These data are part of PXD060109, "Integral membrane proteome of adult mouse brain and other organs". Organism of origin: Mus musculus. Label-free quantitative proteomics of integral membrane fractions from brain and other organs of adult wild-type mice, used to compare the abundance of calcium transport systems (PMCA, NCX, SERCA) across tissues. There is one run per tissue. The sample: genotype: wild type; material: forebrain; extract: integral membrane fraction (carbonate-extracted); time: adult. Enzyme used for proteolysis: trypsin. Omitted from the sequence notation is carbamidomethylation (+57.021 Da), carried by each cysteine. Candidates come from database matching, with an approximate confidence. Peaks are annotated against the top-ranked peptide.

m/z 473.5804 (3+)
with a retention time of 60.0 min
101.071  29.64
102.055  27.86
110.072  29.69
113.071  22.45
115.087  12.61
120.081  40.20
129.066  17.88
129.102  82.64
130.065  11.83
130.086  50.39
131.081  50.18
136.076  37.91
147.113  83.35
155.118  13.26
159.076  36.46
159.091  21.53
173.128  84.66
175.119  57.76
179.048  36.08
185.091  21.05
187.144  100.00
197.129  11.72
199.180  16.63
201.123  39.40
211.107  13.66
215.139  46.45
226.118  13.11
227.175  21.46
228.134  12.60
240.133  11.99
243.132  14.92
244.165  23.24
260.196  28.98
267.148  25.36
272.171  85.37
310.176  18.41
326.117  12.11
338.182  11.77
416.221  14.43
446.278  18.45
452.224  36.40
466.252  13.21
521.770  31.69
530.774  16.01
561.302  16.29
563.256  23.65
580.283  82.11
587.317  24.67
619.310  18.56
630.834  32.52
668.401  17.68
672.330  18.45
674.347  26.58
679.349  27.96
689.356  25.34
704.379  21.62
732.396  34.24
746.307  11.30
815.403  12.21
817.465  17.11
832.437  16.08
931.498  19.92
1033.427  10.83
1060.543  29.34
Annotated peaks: 147.113: y1 +K, 260.196: y2 +I, 446.278: y3 +W, 561.302: y4 +D, 689.356: y5 +Q, 817.465: y6 +K, 931.498: y7 +N, 466.252: y7++, 1060.543: y8 +E, 530.774: y8++, 587.317: y9++ +I, 630.834: y10++ +S, 674.347: y11++ +S, 159.076: b2 +AS, 129.102: y1-H2O, 130.086: y1-NH3, 672.330: y5-NH3, 521.770: y8-H2O++, 131.081: a2, 101.071: Q immonium, 102.055: E immonium, 159.091: W immonium
Proposed sequence: ASSIENKQDWIK (99%)
Formula: C62H99N17O21
Calculated monoisotopic mass: 1417.7201 Da
Precursor error: -0.5 ppm
Cleavages seen: 11 of 11
Observed mass: 1417.719 Da
Residues whose order the peaks leave open: none